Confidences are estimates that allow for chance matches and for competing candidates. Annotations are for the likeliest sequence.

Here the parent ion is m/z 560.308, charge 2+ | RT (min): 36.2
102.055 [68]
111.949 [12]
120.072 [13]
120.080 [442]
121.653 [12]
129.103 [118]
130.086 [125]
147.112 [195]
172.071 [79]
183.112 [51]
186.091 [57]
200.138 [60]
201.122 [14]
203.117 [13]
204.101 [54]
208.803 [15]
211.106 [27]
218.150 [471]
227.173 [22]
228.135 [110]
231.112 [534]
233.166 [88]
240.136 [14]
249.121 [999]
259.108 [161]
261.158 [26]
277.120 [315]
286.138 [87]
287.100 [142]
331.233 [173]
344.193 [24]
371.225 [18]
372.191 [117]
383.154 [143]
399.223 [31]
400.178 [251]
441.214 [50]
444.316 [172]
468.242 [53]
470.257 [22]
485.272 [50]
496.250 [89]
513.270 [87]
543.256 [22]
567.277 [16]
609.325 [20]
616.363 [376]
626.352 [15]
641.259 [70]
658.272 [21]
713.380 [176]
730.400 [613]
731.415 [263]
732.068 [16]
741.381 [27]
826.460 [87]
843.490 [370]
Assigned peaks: 147.11 y1+, 218.15 y2+, 331.23 y3+, 444.32 y4+, 616.36 y6+, 730.40 y7+, 843.49 y8+, 277.12 b2+, 129.10 y1-H2O+, 130.09 y1-NH3+, 200.14 y2-H2O+, 201.12 y2-NH3+, 713.38 y7-NH3+, 826.46 y8-NH3+, 259.11 b2-H2O+, 372.19 b3-H2O+, 543.26 b5-H2O+, 658.27 b6-H2O+, 102.06 a1+, 249.12 a2+, 172.07 int(NG), 227.17 int(LI), 228.14 int(LN), 233.17 int(FL-CO), 261.16 int(FL), 286.14 int(GDL), 287.10 int(NGD), 399.22 int(GDLI), 400.18 int(LNGD), 120.08 F immonium
Match: EFLNGDLIAK
Confidence: high
Alternatives: -
PTMs: none; Elemental formula: C51H82N12O16; Intensity explained: 77%; Bonds covered: 7 of 9; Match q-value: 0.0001

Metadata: Origin (species): Arabidopsis thaliana. Experimental condition: strain: Col-0; material: seedling nuclei; time: 15-day-old seedlings; medium: MS medium with 1% sucrose; extract: nuclear protein extract. Proteolysis was carried out with trypsin. MS used: Q Exactive Plus.